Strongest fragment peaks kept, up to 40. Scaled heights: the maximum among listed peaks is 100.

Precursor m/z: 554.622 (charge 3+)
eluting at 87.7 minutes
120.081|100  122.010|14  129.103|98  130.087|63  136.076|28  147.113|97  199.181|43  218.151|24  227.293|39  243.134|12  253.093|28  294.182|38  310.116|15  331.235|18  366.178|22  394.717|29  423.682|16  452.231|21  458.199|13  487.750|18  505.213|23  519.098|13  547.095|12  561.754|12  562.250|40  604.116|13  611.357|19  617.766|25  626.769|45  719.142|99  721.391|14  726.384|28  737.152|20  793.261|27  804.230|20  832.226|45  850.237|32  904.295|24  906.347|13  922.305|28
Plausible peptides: {"LLDHLENTN[+0.9840]GFIFK": "90%"}
Elemental formula: C77H116N18O23 | Share of listed intensity explained: 41% | Bond coverage: 5 of 13 | Residues whose order the peaks leave open: L1-E6, N7-T8, G10-I12
Peak annotations:
120.081: imm. F
129.103: y(1)-H2O
130.087: y(1)-NH3
147.113: y(1)
199.181: a(2)
294.182: y(2)
366.178: internal LDH
611.357: y(5)
721.391: b(6)
726.384: y(6)

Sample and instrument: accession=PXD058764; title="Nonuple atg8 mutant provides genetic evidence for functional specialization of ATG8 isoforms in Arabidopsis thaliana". The sample analysed here came from Arabidopsis thaliana. Experimental condition: strain: Col-0; material: seedlings, 7-day-old; extract: streptavidin pull-down of biotinylated proteins, on-bead trypsin digest. Digested with trypsin. The instrument in this experiment was Orbitrap Exploris 480; ions were fragmented by HCD.